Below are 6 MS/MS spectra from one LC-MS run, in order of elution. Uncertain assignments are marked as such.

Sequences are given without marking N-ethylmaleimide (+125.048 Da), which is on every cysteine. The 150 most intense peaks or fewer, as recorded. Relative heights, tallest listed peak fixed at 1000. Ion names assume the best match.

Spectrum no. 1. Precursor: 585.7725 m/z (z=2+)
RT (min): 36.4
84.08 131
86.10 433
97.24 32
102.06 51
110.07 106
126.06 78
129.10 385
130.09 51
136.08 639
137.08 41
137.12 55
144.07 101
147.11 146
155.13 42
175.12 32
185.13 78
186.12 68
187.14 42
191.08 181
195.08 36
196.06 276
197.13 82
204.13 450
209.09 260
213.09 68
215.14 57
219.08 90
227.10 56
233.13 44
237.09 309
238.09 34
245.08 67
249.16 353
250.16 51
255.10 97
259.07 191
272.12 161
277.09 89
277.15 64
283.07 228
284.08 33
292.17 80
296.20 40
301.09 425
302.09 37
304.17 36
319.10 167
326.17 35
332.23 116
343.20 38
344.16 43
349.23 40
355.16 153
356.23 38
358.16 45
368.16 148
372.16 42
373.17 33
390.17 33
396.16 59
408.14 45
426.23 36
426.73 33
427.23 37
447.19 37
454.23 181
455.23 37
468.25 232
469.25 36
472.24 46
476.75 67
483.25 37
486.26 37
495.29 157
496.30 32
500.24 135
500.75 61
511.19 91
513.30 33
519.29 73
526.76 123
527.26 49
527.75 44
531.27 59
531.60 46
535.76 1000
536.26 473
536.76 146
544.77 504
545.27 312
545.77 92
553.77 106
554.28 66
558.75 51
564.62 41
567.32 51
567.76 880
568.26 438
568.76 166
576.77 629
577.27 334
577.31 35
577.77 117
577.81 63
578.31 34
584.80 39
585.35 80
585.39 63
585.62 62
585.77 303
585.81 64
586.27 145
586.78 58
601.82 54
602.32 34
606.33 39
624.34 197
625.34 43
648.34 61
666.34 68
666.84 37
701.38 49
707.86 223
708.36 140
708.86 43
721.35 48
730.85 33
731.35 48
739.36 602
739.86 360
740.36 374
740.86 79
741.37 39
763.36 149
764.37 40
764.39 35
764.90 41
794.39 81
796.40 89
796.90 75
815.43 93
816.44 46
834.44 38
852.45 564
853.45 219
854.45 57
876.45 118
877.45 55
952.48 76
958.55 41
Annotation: y1 +K = 147.11 | y2 +G = 204.13 | y3 +K = 332.23 | y4 +Y = 495.29 | y5 +E = 624.34 | y6 +D = 739.36 | y7 +I = 852.45 | y7^2 = 426.73 | y8^2 +M[Oxidation] = 500.24 | b2 +[Acetyl]-EM[Oxidation] = 319.10 | y1-H2O = 129.10 | y1-NH3 = 130.09 | y2-H2O = 186.12 | y5-H2O = 606.33 | y6-H2O = 721.35 | y7-H2O = 834.44 | y8-CH4SO^2 = 468.25 | b2-CH4SO = 255.10 | b2-H2O = 301.09 | a1 = 144.07 | precursor-CH4SO^2 = 553.77 | precursor-H2O^2 = 576.77 | precursor^2 = 585.77 | internal-IDE = 358.16 | internal-DEY = 408.14 | imm. K-NH3 = 84.08 | imm. L/I = 86.10 | imm. E = 102.06 | imm. Y = 136.08 | imm. Y+i = 137.08 | b2-H2O+i = 302.09 | y4+i = 496.30 | y8^2+i = 500.75 | precursor-CH4SO^2+i = 554.28 | precursor-H2O^2+i = 577.27 | precursor-H2O^2+2i = 577.77 | precursor^2+i = 586.27 | precursor^2+2i = 586.78 | y5+i = 625.34 | y6+i = 740.36 | y6+2i = 741.37 | y7+i = 853.45 | y7+2i = 854.45
Rank 1: [Acetyl]-EM[Oxidation]IDEYKGK
Match probability: 85%
Calculated monoisotopic mass: 1169.5274 Da
Mass error: +2.6 ppm
Stretches of unproven order: none

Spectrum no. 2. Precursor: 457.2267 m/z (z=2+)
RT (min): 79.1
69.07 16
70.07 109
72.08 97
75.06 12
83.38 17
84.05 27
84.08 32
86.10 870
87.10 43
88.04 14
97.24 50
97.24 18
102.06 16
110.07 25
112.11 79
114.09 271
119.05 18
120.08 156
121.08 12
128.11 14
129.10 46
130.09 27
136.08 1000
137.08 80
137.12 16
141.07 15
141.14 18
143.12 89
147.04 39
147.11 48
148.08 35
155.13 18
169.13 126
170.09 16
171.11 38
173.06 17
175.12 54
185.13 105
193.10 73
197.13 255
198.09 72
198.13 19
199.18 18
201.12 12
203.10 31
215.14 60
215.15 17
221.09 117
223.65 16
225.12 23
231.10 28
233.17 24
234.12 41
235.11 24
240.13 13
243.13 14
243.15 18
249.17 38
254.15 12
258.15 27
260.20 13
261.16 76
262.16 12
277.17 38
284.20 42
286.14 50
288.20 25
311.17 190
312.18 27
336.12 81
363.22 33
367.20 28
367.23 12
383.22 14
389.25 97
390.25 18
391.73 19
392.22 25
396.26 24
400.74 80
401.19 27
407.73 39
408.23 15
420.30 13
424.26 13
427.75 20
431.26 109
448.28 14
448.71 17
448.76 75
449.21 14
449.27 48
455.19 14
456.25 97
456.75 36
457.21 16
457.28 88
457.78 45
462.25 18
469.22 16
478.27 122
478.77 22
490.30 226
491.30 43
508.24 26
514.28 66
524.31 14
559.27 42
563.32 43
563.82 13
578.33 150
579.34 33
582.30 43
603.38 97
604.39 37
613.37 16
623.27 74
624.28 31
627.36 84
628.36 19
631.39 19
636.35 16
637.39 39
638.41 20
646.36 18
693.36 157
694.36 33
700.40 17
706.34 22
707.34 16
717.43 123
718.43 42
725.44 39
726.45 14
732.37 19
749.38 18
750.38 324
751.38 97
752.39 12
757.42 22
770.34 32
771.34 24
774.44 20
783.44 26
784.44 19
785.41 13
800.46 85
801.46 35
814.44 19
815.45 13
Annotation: y1 +R[Label:13C(6)15N(4)] = 185.13 | y2 +V = 284.20 | y3 +F = 431.26 | y4 +F = 578.33 | y5 +D = 693.36 | y6 +G = 750.38 | b2 +YG = 221.09 | b3 +D = 336.12 | y6-H2O = 732.37 | a2 = 193.10 | precursor-NH3^2 = 448.71 | imm. V = 72.08 | imm. D = 88.04 | imm. F = 120.08 | imm. Y = 136.08 | imm. F+i = 121.08 | imm. Y+i = 137.08 | precursor-NH3^2+i = 449.21 | y4+i = 579.34 | y5+i = 694.36 | y6+i = 751.38 | y6+2i = 752.39
Rank 1: YGDFFVR[Label:13C(6)15N(4)]
Match probability: 99%
Calculated monoisotopic mass: 912.4369 Da
Mass error: +2.1 ppm
Taxon: Drosophila melanogaster
Stretches of unproven order: none

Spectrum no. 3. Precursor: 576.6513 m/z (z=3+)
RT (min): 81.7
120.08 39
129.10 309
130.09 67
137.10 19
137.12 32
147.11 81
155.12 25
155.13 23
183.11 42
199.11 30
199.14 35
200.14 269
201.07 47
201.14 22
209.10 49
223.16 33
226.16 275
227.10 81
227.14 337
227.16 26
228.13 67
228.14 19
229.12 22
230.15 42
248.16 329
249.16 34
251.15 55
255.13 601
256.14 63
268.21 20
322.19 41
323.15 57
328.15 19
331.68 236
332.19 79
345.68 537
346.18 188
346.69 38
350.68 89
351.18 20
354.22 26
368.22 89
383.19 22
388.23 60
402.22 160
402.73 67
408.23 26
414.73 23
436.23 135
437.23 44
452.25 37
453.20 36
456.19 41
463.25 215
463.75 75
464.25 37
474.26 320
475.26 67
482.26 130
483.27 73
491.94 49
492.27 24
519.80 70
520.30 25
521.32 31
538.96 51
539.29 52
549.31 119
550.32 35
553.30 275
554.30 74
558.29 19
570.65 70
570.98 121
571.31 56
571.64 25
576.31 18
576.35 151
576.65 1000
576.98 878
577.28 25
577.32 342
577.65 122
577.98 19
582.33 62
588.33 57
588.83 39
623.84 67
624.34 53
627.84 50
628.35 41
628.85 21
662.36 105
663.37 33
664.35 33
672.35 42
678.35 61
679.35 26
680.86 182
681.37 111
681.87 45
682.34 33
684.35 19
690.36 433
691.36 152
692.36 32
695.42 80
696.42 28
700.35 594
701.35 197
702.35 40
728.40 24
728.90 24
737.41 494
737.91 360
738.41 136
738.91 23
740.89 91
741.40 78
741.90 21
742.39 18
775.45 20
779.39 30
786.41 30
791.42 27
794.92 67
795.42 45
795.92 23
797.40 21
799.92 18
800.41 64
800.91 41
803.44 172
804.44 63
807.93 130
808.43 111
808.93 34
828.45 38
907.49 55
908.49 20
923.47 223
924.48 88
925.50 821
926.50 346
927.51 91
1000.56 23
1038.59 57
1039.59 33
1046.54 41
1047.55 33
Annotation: y1 +K = 147.11 | y2 +T = 248.16 | y4 +PE = 474.26 | y6 +PE = 700.35 | y6^2 = 350.68 | y7 +K = 828.45 | y7^2 = 414.73 | y8 +P = 925.50 | y8^2 = 463.25 | y9 +I = 1038.59 | y9^2 = 519.80 | y10^2 +H = 588.33 | y11^2 +A = 623.84 | y12^2 +N = 680.86 | y13^2 +L = 737.41 | y13^3 = 491.94 | y14^2 +D = 794.92 | b2 +[Delta:H(2)C(2)]-LD = 255.13 | b3 +L = 368.22 | b4 +N = 482.26 | b5 +A = 553.30 | b6 +H = 690.36 | b6^2 = 345.68 | b7 +I = 803.44 | b7^2 = 402.22 | b11^2 = 627.84 | b13^2 +PE = 740.89 | b14^2 +T = 791.42 | y1-H2O = 129.10 | y1-NH3 = 130.09 | y2-H2O = 230.15 | y4-NH3^2 = 229.12 | y6-H2O = 682.34 | y8-H2O = 907.49 | y13-H2O^2 = 728.40 | y13-NH3^2 = 728.90 | b6-H2O = 672.35 | b7-NH3 = 786.41 | a2 = 227.14 | a6 = 662.36 | a7 = 775.45 | precursor-H2O^3 = 570.65 | precursor-NH3^3 = 570.98 | precursor^3 = 576.65 | internal-PE-CO = 199.11 | internal-LN-CO = 200.14 | internal-AH = 209.10 | internal-HI-CO = 223.16 | internal-PK = 226.16 | internal-PE = 227.10 | internal-LN = 228.13 | internal-HI = 251.15 | internal-AHI = 322.19 | internal-NAH = 323.15 | internal-PET = 328.15 | internal-LNAH = 436.23 | internal-PKPE = 452.25 | internal-PEPE = 453.20 | internal-PKPEPE = 678.35 | internal-LN-CO+i = 201.14 | internal-PK+i = 227.16 | a2+i = 228.14 | y2+i = 249.16 | b2+i = 256.14 | b6^2+i = 346.18 | b6^2+2i = 346.69 | y6^2+i = 351.18 | b7^2+i = 402.73 | internal-LNAH+i = 437.23 | y8^2+i = 463.75 | y8^2+2i = 464.25 | y4+i = 475.26 | b4+i = 483.27 | y13^3+i = 492.27 | y9^2+i = 520.30 | b5+i = 554.30 | precursor-NH3^3+i = 571.31 | precursor-NH3^3+2i = 571.64 | precursor^3+i = 576.98 | precursor^3+2i = 577.32 | precursor^3+3i = 577.65 | y10^2+i = 588.83 | y11^2+i = 624.34 | b11^2+i = 628.35 | b11^2+2i = 628.85 | a6+i = 663.37 | internal-PKPEPE+i = 679.35 | y12^2+i = 681.37 | y12^2+2i = 681.87 | b6+i = 691.36 | b6+2i = 692.36 | y6+i = 701.35 | y6+2i = 702.35 | y13^2+i = 737.91 | y13^2+2i = 738.41 | y13^2+3i = 738.91 | b13^2+i = 741.40 | b13^2+2i = 741.90 | y14^2+i = 795.42 | y14^2+2i = 795.92 | b7+i = 804.44 | y8-H2O+i = 908.49 | y8+i = 926.50 | y8+2i = 927.51 | y9+i = 1039.59
Rank 1: [Delta:H(2)C(2)]-LDLNAHIPKPEPETK
Match probability: 80%

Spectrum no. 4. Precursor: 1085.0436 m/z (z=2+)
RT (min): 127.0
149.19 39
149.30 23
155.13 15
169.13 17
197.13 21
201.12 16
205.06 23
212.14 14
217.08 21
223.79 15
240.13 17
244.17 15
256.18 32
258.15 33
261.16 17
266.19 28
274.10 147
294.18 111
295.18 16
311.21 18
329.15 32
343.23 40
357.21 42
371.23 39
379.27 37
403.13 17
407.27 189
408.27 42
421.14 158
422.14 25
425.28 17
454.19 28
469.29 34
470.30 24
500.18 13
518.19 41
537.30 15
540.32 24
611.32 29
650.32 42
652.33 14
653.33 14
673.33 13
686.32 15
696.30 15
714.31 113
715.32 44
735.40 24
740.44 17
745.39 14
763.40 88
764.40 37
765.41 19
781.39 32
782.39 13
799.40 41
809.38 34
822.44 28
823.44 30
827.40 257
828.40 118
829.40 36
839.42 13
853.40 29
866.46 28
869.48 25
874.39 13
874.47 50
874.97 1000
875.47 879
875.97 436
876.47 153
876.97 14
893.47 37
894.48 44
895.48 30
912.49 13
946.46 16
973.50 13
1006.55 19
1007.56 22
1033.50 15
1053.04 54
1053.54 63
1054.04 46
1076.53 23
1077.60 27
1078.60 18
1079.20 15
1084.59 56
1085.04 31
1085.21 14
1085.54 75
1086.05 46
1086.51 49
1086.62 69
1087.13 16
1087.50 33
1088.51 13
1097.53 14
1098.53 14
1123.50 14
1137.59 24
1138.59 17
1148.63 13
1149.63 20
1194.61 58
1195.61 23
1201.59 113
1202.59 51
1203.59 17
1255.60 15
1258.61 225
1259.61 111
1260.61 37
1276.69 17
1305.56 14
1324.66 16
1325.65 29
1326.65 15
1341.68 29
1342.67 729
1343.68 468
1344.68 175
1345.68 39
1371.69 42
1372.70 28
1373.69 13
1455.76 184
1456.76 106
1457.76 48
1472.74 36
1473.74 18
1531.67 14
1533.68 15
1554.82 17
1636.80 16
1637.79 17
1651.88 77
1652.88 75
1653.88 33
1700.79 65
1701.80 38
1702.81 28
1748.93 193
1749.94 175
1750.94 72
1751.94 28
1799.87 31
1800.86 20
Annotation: y1 +K[Label:13C(6)15N(2)] = 155.13 | y2 +T = 256.18 | y4 +NV = 469.29 | y5 +A = 540.32 | y7 +SL = 740.44 | y8 +E = 869.48 | y12 = 1342.67 | y13 +I = 1455.76 | y14 +V = 1554.82 | y15 +P = 1651.88 | y16 +P = 1748.93 | y16^2 = 874.97 | b2 +SE = 217.08 | b3 +G = 274.10 | b4 +M[Oxidation] = 421.14 | b5 +P = 518.19 | b7 +PV = 714.31 | b8 +I = 827.40 | b16 = 1700.79 | y12-H2O = 1324.66 | y12-NH3 = 1325.65 | y16-NH3^2 = 866.46 | b4-H2O = 403.13 | b5-CH4SO = 454.19 | b5-H2O = 500.18 | b7-CH4SO = 650.32 | b7-H2O = 696.30 | b8-CH4SO = 763.40 | b8-H2O = 809.38 | b16-CH4SO = 1636.80 | a7 = 686.32 | a8 = 799.40 | precursor-CH4SO^2 = 1053.04 | precursor-NH3^2 = 1076.53 | internal-PV-CO = 169.13 | internal-PV = 197.13 | internal-SL = 201.12 | internal-GM[Oxidation] = 205.06 | internal-PPV = 294.18 | internal-PPVI = 407.27 | internal-PPV+i = 295.18 | internal-PPVI+i = 408.27 | b4+i = 422.14 | b7+i = 715.32 | b8-CH4SO+i = 764.40 | b8-CH4SO+2i = 765.41 | b8+i = 828.40 | b8+2i = 829.40 | y16^2+i = 875.47 | y16^2+2i = 875.97 | y16^2+3i = 876.47 | precursor-CH4SO^2+i = 1053.54 | precursor-CH4SO^2+2i = 1054.04 | y12-NH3+i = 1326.65 | y12+i = 1343.68 | y12+2i = 1344.68 | y12+3i = 1345.68 | y13+i = 1456.76 | y13+2i = 1457.76 | b16-CH4SO+i = 1637.79 | y15+i = 1652.88 | y15+2i = 1653.88 | b16+i = 1701.80 | b16+2i = 1702.81 | y16+i = 1749.94 | y16+2i = 1750.94 | y16+3i = 1751.94
Rank 1: SEGM[Oxidation]PPVIPNFDESLANVTK[Label:13C(6)15N(2)]
Match probability: 90%
Calculated monoisotopic mass: 2168.0551 Da
Mass error: +8.1 ppm
Stretches of unproven order: S1-E2, P9-D12, S14-L15, N17-V18

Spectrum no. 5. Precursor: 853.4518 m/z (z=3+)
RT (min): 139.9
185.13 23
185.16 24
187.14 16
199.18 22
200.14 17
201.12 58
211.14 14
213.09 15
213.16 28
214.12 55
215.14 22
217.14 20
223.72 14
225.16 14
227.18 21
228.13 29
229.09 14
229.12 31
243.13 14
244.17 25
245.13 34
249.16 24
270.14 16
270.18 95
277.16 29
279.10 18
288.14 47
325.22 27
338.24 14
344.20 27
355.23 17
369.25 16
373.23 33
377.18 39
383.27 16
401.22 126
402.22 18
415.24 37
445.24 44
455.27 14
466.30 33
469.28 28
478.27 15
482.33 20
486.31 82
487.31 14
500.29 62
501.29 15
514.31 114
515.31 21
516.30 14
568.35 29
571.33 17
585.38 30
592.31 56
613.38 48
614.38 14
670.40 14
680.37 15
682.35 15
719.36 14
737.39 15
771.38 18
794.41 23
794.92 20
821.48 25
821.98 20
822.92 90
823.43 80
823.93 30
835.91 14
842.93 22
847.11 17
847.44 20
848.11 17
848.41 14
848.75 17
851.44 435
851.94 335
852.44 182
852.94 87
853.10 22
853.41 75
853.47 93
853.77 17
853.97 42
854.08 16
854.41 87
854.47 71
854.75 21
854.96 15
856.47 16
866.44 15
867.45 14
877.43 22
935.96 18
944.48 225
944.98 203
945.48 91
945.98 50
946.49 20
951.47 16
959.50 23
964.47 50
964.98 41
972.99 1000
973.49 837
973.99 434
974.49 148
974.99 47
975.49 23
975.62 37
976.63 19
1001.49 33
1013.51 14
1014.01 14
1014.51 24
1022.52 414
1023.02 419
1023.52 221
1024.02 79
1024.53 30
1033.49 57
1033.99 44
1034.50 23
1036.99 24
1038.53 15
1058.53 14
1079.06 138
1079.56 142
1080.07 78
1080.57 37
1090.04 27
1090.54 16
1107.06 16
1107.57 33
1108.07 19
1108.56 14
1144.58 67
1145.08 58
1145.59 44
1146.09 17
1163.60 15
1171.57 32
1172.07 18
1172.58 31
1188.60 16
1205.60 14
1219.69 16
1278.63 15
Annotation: y4 = 516.30 | y7^2 +ALE = 415.24 | y13^2 = 680.37 | y14^2 +N = 737.39 | y15^2 +N = 794.41 | y16^2 +G = 822.92 | y17^2 +G = 851.44 | y18^2 +W = 944.48 | y19^2 +G = 972.99 | y20^2 +V = 1022.52 | y21^2 +L = 1079.06 | y22^2 +M = 1144.58 | b3 +LGV = 270.18 | b4 +M = 401.22 | b5 +L = 514.31 | b6 +V = 613.38 | b7 +G = 670.40 | b8 +W = 856.47 | y17-NH3^2 = 842.93 | y18-NH3^2 = 935.96 | y19-NH3^2 = 964.47 | y20-H2O^2 = 1013.51 | a4 = 373.23 | a5 = 486.31 | a6 = 585.38 | precursor-H2O^3 = 847.11 | internal-AL = 185.13 | internal-LV-CO = 185.16 | internal-TL-CO = 187.14 | internal-LV = 213.16 | internal-TL = 215.14 | internal-ML-CO = 217.14 | internal-NN = 229.09 | internal-LE = 243.13 | internal-ML = 245.13 | internal-GVM = 288.14 | internal-VML = 344.20 | b4+i = 402.22 | a5+i = 487.31 | b5+i = 515.31 | b6+i = 614.38 | y15^2+i = 794.92 | y16^2+i = 823.43 | y16^2+2i = 823.93 | precursor-H2O^3+i = 847.44 | y17^2+i = 851.94 | y17^2+2i = 852.44 | y17^2+3i = 852.94 | y18^2+i = 944.98 | y18^2+2i = 945.48 | y18^2+3i = 945.98 | y19-NH3^2+i = 964.98 | y19^2+i = 973.49 | y19^2+2i = 973.99 | y19^2+3i = 974.49 | y20-H2O^2+i = 1014.01 | y20-H2O^2+2i = 1014.51 | y20^2+i = 1023.02 | y20^2+2i = 1023.52 | y20^2+3i = 1024.02 | y21^2+i = 1079.56 | y21^2+2i = 1080.07 | y21^2+3i = 1080.57 | y22^2+i = 1145.08 | y22^2+2i = 1145.59 | y22^2+3i = 1146.09
Rank 1: LGVMLVGWGGNNGSTLTAALEANRR via the M+1 peak
Match probability: 99%
Calculated monoisotopic mass: 2556.3231 Da
Taxon: Drosophila melanogaster
Stretches of unproven order: L1-V3, G13-A18, A19-E21, A22-R25

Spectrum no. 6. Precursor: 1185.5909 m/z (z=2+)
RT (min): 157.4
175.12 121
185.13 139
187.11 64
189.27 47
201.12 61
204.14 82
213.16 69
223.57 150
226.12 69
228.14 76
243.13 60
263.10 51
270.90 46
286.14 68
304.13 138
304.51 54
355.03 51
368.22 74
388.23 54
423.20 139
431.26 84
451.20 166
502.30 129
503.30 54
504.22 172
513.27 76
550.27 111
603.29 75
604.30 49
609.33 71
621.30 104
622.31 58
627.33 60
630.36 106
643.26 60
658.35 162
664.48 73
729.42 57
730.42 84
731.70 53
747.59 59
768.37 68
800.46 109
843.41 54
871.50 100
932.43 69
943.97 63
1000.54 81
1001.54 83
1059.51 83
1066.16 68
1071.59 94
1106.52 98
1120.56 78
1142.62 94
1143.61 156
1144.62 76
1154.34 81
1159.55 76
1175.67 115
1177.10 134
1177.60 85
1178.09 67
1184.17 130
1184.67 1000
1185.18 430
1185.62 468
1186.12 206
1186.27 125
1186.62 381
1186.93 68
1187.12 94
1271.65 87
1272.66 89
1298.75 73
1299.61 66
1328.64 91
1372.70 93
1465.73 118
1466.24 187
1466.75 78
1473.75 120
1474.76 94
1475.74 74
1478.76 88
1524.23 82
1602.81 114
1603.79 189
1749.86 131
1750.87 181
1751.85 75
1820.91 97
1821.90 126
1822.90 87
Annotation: y2 +GK = 204.14 | y4 +LN = 431.26 | y5 +A = 502.30 | y6 +Q = 630.36 | y7 +V = 729.42 | y8 +A = 800.46 | y9 +A = 871.50 | y10 +E = 1000.54 | y11 +A = 1071.59 | y12 +A = 1142.62 | y13 +E = 1271.65 | y14 +T = 1372.70 | y15 +T = 1473.75 | y16 +E = 1602.81 | y17 +F = 1749.86 | y18 +A = 1820.91 | b3 +[Acetyl]-GFG = 304.13 | b4 +F = 451.20 | b5 +V = 550.27 | b6 +A = 621.30 | b7 +F = 768.37 | b12 = 1299.61 | y2-NH3 = 187.11 | y13-H2O^2 = 627.33 | b6-H2O = 603.29 | a4 = 423.20 | y5+i = 503.30 | b6-H2O+i = 604.30 | b6+i = 622.31 | y10+i = 1001.54 | y13+i = 1272.66 | y15+i = 1474.76 | y17+i = 1750.87 | y17+2i = 1751.85 | y18+i = 1821.90 | y18+2i = 1822.90
Rank 1: [Acetyl]-GFGFVAFETTEAAEAAVQALNGK
Match probability: 85%
Calculated monoisotopic mass: 2369.1539 Da
Mass error: +5.6 ppm
Taxon: Drosophila melanogaster
Stretches of unproven order: G1-G3, L20-N21, G22-K23

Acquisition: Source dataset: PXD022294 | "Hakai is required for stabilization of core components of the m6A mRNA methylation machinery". The origin of the sample is Drosophila melanogaster. Conditions of this sample: strain: S2R+; material: cells; silac mix: Hakai knockdown (heavy) vs lacZ control knockdown (light), forward. Digestion: trypsin. Spectra were acquired by HCD fragmentation; the instrument was Q Exactive Plus.